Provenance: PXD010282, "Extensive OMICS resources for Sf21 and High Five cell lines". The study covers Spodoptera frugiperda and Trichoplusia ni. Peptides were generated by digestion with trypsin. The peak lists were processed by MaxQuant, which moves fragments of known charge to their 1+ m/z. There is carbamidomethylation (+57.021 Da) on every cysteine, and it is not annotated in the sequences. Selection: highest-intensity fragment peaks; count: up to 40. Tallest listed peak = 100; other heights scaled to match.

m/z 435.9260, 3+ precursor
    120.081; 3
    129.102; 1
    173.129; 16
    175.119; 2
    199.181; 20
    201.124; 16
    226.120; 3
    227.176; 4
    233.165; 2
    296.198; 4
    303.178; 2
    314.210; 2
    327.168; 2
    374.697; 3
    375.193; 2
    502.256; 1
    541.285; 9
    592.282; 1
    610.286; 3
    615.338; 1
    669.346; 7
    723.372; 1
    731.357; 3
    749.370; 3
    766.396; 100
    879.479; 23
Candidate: IISILPQTHQR (0.99)
PTMs: none | Chemical formula: C58H100N18O16 | Calculated mass: 1304.7565 Da | Precursor mass error: -0.2 ppm | Matched intensity: 93% | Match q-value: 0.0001 | Taxon: Trichoplusia ni | Measured neutral mass: 1304.756 Da | Order not shown by the fragments: T8-H9
Annotation: 173.129 [IS-28 internal], 175.119 [y1], 199.181 [a2], 201.124 [IS internal], 226.120 [PQ internal], 227.176 [b2], 296.198 [b3-18], 303.178 [y2], 314.210 [b3], 327.168 [PQT internal], 374.697 [y6-18(2+)], 375.193 [y6-17(2+)], 541.285 [y4], 592.282 [PQTHQ internal], 669.346 [y5], 749.370 [y6-17], 766.396 [y6], 879.479 [y7]